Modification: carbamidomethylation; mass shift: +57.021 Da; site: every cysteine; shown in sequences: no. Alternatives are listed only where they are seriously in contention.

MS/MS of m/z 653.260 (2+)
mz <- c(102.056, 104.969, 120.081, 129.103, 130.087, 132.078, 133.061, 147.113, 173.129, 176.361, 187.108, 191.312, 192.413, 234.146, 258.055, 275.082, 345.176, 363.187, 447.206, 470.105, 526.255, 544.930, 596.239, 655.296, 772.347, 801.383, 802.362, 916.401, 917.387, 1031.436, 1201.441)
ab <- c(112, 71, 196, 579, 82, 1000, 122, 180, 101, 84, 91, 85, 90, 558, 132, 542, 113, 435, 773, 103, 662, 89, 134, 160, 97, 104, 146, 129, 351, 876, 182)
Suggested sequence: NCNDFQ[Deamidated]YESK 0.98
PTMs: deamidation on Q6
Molecular formula: C54H76N14O22S
Bonds covered: 9 of 9
Organism: Homo sapiens
Neutral mass: 1304.505 Da
Residues whose order the peaks leave open: none
Interpreted peaks: Imm-E 102.06; Imm-F 120.08; y1-18 129.10; y1-17 130.09; y1 147.11; y2 234.15; b2-17 258.06; b2 275.08; y3-18 345.18; y3 363.19; y4 526.26; y9^2+ 596.24; y5 655.30; y6 802.36; y7 917.39; y8 1031.44

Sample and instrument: Organism: Homo sapiens. Experimental condition: material: colorectal tissue, microdissected cells (FFPE); clinical group: adenoma. Protease: trypsin. Fragmentation method: HCD.